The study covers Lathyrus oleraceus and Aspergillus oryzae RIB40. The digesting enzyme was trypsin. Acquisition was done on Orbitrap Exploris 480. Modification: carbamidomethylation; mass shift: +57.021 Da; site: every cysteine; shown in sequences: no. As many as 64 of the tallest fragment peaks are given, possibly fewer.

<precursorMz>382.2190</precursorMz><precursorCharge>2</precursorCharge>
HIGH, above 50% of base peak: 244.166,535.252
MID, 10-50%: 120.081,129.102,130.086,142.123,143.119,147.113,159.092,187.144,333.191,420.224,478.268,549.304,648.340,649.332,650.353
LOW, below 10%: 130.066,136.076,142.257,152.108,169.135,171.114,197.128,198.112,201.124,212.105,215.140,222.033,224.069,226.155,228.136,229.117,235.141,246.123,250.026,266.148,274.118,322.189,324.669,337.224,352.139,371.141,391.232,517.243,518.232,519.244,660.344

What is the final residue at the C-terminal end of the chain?
That is lysine (K).

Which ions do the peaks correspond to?
120.081 (F immonium), 129.102 (y1-H2O), 130.086 (y1-NH3), 147.113 (y1), 187.144 (a2), 197.128 (b2-H2O), 215.140 (b2), 226.155 (y2-H2O), 244.166 (y2), 266.148 (y5-H2O^2), 391.232 (y3), 478.268 (y4), 549.304 (y5), 650.353 (y6)

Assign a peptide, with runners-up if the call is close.
LTASFPK (0.99)

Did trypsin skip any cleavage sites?
None were missed.